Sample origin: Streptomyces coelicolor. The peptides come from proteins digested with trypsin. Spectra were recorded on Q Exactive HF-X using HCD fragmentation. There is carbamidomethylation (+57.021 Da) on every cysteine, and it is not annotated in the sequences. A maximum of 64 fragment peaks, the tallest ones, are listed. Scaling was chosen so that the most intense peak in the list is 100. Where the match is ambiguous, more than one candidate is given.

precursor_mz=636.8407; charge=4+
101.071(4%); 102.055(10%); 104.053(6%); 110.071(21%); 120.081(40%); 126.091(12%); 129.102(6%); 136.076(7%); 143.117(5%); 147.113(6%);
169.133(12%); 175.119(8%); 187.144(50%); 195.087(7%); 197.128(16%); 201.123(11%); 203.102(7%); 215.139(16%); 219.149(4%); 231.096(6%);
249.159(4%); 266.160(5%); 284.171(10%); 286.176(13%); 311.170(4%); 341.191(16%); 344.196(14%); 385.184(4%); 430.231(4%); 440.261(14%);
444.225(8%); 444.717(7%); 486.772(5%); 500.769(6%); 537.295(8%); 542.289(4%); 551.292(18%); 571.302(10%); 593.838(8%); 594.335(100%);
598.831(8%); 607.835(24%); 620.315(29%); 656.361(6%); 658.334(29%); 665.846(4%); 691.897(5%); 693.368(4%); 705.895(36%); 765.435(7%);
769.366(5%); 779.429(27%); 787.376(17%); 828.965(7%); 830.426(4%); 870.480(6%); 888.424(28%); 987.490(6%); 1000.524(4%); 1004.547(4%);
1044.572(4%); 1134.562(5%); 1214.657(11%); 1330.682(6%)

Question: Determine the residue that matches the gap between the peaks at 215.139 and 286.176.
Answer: The two peaks differ by 71.037; this matches alanine (A), residue mass 71.037.

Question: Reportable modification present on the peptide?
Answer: Yes; acetylation on K8.

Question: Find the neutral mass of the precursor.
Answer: 2543.334 Da, obtained as 4 × (m/z − 1.00728).

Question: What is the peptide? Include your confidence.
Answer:
#1 TIAVHNGK(+42.01)THIPVFVTESMVGHK | 99%

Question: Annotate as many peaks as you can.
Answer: 102.055 E immonium; 104.053 M immonium; 110.071 H immonium; 120.081 F immonium; 126.091 K(ac)-NH3 immonium; 129.102 y1-H2O; 143.117 K(ac) immonium; 147.113 y1; 187.144 a2; 195.087 int(GH); 197.128 b2-H2O; 201.123 int(VT); 203.102 int(TE-CO); 215.139 b2; 231.096 int(TE); 266.160 y2-H2O; 284.171 y2; 286.176 b3; 341.191 y3; 344.196 int(PVF); 385.184 y7-H2O++; 440.261 y4; 444.717 y8++; 542.289 b10-H2O++; 551.292 b10++; 571.302 y5; 598.831 b11-H2O++; 607.835 b11++; 656.361 b12++; 658.334 y6; 665.846 y12++; 693.368 b7; 705.895 b13++; 769.366 y7-H2O; 779.429 b14++; 787.376 y7; 828.965 b15++; 870.480 b16-H2O++; 888.424 y8; 987.490 y9; 1134.562 y10; 1214.657 b11; 1330.682 y12

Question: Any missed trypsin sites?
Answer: The peptide contains none.

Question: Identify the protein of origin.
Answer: Small ribosomal subunit protein uS19 (rpsS, Q9L0D6), residues 48 to 70.

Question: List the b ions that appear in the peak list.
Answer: b2, b3, b7, b10, b11, b12, b13, b14 and b15.